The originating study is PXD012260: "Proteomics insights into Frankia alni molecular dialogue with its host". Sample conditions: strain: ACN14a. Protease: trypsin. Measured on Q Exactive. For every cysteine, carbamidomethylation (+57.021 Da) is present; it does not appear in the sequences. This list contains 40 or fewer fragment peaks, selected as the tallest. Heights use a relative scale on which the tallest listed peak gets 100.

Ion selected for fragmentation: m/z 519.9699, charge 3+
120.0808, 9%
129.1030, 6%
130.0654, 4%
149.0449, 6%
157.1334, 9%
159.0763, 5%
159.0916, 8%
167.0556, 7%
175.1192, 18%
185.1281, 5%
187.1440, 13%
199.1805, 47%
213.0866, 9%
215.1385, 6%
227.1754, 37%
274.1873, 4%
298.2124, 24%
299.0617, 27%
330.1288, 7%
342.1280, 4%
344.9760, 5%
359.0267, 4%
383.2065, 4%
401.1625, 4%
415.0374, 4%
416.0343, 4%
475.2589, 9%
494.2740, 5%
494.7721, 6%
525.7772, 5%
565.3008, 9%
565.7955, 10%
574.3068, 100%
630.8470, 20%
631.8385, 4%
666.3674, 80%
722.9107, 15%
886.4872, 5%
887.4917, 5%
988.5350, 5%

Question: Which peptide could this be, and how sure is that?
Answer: LLALPTTTTSEVRR (confidence 99%)

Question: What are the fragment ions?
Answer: 157.13 = internal-LA-CO, 175.12 = y1, 185.13 = internal-LA, 199.18 = a2, 227.18 = b2, 298.21 = b3, 475.26 = y8^2, 525.78 = y9^2, 565.30 = y10-H2O^2, 565.80 = y10-NH3^2, 574.31 = y10^2, 630.85 = y11^2, 666.37 = y12^2, 722.91 = y13^2

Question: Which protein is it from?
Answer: Uncharacterized protein (FRAAL0955, Q0RS44), residues 66 to 79.